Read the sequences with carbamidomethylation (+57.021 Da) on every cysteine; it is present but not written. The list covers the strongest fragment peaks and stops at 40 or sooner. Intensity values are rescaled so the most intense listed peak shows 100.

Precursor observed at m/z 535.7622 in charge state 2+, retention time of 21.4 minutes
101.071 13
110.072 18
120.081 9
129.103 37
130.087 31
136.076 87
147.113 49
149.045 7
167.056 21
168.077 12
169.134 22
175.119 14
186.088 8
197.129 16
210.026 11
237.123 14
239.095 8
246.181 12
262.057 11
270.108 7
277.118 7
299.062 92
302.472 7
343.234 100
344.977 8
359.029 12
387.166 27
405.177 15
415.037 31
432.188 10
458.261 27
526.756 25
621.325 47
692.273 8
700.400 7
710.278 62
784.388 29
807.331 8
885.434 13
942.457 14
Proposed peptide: QGTYYDPVK - almost certain
Molecular formula: C49H71N11O16
Monoisotopic mass: 1069.5080 Da
Error: +1.7 ppm
Protein match: Latent-transforming growth factor beta-binding protein 1 (LTBP1, Q14766)
Protein positions: 1454-1462
Matched peaks:
101.071  a1
129.103  y1-H2O
130.087  y1-NH3
136.076  imm. Y
147.113  y1
168.077  b2-H2O
169.134  int PV-CO
186.088  b2
197.129  int PV
246.181  y2
270.108  b3-NH3
343.234  y3
432.188  b4-H2O
458.261  y4
526.756  prec-H2O++
621.325  y5
710.278  b6-H2O
784.388  y6
807.331  b7-H2O
885.434  y7
942.457  y8

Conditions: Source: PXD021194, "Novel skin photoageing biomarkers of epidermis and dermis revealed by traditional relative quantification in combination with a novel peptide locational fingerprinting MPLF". The sample was prepared from Homo sapiens. Protease: trypsin. Spectrometer: Q Exactive.